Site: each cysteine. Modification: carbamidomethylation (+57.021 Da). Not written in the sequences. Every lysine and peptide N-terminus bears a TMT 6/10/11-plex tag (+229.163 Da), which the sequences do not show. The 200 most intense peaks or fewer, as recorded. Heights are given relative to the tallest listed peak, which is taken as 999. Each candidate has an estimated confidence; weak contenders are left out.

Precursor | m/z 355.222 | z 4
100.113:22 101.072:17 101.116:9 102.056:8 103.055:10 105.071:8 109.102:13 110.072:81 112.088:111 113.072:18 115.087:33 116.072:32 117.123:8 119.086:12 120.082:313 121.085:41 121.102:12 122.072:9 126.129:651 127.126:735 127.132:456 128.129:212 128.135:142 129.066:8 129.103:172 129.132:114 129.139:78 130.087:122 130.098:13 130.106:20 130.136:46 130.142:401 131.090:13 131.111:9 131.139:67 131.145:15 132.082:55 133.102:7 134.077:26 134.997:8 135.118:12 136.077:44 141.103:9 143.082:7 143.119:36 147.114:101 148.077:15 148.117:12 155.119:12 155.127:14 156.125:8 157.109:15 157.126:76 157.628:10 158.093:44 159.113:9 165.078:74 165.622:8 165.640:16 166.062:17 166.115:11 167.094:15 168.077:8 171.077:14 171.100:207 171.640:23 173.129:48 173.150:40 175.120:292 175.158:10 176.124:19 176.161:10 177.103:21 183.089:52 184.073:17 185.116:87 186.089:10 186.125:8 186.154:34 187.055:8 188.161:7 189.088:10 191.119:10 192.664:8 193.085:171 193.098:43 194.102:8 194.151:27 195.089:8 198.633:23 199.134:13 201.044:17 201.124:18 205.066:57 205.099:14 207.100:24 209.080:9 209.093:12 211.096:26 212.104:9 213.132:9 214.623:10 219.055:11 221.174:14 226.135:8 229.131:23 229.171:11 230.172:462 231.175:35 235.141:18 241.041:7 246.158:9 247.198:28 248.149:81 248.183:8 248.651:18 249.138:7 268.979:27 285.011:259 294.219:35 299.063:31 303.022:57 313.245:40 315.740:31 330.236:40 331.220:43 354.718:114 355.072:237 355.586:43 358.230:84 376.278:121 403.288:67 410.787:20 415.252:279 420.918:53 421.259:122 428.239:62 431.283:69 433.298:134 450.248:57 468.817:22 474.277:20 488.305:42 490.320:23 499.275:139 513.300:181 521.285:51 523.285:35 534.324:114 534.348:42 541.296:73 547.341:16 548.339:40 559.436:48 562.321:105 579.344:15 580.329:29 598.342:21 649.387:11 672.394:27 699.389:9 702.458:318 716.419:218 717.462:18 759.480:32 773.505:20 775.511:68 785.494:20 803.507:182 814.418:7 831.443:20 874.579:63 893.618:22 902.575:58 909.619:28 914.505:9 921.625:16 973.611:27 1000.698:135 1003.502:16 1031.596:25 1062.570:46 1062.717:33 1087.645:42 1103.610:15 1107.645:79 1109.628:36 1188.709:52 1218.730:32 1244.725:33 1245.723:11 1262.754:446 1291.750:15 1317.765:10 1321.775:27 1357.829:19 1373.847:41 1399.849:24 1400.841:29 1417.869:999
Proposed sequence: KDTVANRR
Estimated confidence: 99%
Molecular formula: C54[13C]8H110N18[15N]2O17
Bond coverage: 7 of 7
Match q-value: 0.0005
Source protein: Large ribosomal subunit protein bL17 (rplQ, Q0K646)
Position in protein: 57-64
Organism: Cupriavidus necator
Ions assigned:
112.088,imm R-NH3
126.129,reporter
127.126,reporter
127.132,reporter
128.129,reporter
128.135,reporter
129.132,reporter
129.139,reporter
130.136,reporter
130.142,reporter
131.139,reporter
131.145,reporter
157.109,y1-H2O
158.093,y1-NH3
166.115,y2++
175.120,y1
176.124,y1 M+1
214.623,y3-NH3++
230.172,whole tag
231.175,whole tag M+1
294.219,b1++
331.220,y2
415.252,b7+++
428.239,y3-NH3
499.275,y4-NH3
559.436,a1
598.342,y5-NH3
699.389,y6-NH3
702.458,b2
716.419,y6
775.511,a3
785.494,b3-H2O
803.507,b3
814.418,y7-NH3
831.443,y7
874.579,a4
902.575,b4
973.611,b5
1087.645,b6
1417.869,parent

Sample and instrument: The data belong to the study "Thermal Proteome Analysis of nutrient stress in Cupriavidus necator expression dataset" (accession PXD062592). Taxonomy: Cupriavidus necator H16. Recorded for this sample: strain: H16; material: cells. The digesting enzyme was trypsin. For these measurements the instrument was Q Exactive. The peak lists were processed by MaxQuant, which moves fragments of known charge to their 1+ m/z.